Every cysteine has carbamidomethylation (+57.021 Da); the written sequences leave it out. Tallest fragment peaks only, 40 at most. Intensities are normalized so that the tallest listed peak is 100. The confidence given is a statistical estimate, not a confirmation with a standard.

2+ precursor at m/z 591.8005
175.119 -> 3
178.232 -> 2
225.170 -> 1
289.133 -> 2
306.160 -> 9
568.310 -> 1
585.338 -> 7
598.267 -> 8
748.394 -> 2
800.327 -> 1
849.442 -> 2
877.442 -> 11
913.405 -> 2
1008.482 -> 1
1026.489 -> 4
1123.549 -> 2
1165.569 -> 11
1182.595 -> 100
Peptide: RLLSDYEMR
Confidence: confident
Competing matches: -
Mods: none; Monoisotopic mass: 1181.5863 Da; Precursor mass error: +0.1 ppm; Bond coverage: 7 of 8; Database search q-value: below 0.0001; From protein: CCR4-NOT transcription complex subunit 1 (LOC113504324, A0A7E5WNX7); Residues: 1518-1526; Taxon: Trichoplusia ni; Measured neutral mass: 1181.586 Da
Fragment matches:
mz,ion
175.12,y1
289.13,y2-NH3
306.16,y2
568.31,b5-NH3
585.34,b5
598.27,y4
748.39,b6
800.33,y6
849.44,a7
877.44,b7
913.41,y7
1008.48,b8
1026.49,y8
1182.60,parent

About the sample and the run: Species in the dataset: Spodoptera frugiperda and Trichoplusia ni. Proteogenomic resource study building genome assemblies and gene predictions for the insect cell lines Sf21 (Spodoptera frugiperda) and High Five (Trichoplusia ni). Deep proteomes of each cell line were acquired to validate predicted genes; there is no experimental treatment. Experimental condition: strain: High Five; material: cells; extract: tryptic peptides, high pH reversed-phase prefractionated; method: MaxQuant Andromeda peak list, HCD FTMS. Protease used: trypsin. Processing: isotope clusters collapsed and converted to charge 1; other peaks left as measured.